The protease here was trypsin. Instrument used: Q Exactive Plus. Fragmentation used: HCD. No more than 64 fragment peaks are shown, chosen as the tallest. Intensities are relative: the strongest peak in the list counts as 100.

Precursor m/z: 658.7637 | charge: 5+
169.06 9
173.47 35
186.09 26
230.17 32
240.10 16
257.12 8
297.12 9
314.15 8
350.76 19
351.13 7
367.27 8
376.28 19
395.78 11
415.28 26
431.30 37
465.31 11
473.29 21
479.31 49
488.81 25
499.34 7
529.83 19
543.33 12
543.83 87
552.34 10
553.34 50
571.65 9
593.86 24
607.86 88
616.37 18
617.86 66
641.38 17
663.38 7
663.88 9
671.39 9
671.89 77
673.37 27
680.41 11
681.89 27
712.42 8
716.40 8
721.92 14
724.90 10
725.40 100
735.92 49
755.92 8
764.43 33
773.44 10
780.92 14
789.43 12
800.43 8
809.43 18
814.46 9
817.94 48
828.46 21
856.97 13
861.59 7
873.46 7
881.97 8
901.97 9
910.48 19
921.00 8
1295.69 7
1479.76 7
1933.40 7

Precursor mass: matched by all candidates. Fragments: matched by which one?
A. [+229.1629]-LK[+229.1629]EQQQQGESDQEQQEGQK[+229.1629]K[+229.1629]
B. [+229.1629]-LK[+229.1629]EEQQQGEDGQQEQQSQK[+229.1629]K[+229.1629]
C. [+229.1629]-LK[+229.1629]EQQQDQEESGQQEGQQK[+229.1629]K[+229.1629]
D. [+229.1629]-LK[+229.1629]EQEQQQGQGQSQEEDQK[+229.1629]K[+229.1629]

Candidate D: [+229.1629]-LK[+229.1629]EQEQQQGQGQSQEEDQK[+229.1629]K[+229.1629]. Count of matched b and y ions: 11 for A, 9 for B, 8 for C and 24 for D.

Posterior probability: 99%
Peak labels:
- 186.09: int QG
- 230.17: intact tag
- 257.12: int QQ
- 314.15: int QQG
- 350.76: b2++
- 367.27: y2++
- 376.28: y1+
- 415.28: b3++
- 431.30: y3++
- 479.31: b4++
- 488.81: y4++
- 543.83: b5++
- 553.34: y5++
- 607.86: b6++
- 617.86: y6++
- 663.38: b7-NH3++
- 663.88: b7-NH3++ 13C
- 671.89: b7++
- 673.37: y7-NH3++
- 681.89: y7++
- 716.40: y8-H2O++
- 725.40: y8++
- 735.92: b8++
- 755.92: b9-NH3++
- 764.43: b9++
- 780.92: y9-NH3++
- 789.43: y9++
- 809.43: y10-NH3++
- 817.94: y10++
- 828.46: b10++
- 856.97: b11++
- 861.59: y3+
- 873.46: y11-NH3++
- 881.97: y11++
- 901.97: y12-NH3++
- 910.48: y12++
- 921.00: b12++